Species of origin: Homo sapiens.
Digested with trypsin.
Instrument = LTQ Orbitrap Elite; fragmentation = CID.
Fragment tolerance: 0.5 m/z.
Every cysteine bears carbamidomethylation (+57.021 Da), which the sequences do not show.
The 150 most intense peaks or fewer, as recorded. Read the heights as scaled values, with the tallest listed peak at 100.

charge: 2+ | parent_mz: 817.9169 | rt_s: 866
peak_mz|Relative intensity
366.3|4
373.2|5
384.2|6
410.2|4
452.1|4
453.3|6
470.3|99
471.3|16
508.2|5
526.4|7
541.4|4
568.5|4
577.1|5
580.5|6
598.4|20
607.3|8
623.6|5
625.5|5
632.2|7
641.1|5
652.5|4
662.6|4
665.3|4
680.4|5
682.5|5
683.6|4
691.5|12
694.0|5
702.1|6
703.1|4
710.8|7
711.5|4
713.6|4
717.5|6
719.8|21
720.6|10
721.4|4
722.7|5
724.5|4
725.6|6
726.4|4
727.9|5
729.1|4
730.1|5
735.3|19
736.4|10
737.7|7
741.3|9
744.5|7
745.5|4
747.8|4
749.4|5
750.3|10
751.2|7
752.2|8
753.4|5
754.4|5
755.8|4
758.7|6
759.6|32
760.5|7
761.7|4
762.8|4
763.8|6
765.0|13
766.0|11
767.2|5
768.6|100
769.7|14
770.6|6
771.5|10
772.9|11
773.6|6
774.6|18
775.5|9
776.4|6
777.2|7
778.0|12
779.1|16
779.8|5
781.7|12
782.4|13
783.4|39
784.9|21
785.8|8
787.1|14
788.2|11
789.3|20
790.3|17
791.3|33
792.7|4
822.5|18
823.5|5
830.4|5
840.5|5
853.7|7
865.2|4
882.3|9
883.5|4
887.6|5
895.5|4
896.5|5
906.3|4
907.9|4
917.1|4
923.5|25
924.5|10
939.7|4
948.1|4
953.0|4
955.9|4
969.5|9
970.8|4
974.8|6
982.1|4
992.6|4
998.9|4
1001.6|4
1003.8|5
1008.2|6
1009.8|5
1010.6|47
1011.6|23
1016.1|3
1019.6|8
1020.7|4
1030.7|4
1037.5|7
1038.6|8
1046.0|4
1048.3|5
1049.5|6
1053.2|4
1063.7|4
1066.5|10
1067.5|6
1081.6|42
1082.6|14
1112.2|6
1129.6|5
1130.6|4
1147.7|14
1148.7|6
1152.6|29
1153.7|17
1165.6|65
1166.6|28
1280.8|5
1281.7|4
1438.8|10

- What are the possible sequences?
  VPGTQAASTSHQPPTR [confident]

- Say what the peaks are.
  373.2: y3; 470.3: y4; 471.3: y4 M+1; 526.4: a6; 598.4: y5; 607.3: b7-H2O; 625.5: b7; 691.5: y13++; 719.8: y14++; 735.3: y6; 736.4: y6 M+1; 759.6: y15-H2O++; 768.6: y15++; 822.5: y7; 823.5: y7 M+1; 923.5: y8; 924.5: y8 M+1; 1010.6: y9; 1011.6: y9 M+1; 1037.5: b11; 1081.6: y10; 1082.6: y10 M+1; 1152.6: y11; 1153.7: y11 M+1; 1165.6: b12; 1166.6: b12 M+1; 1438.8: y14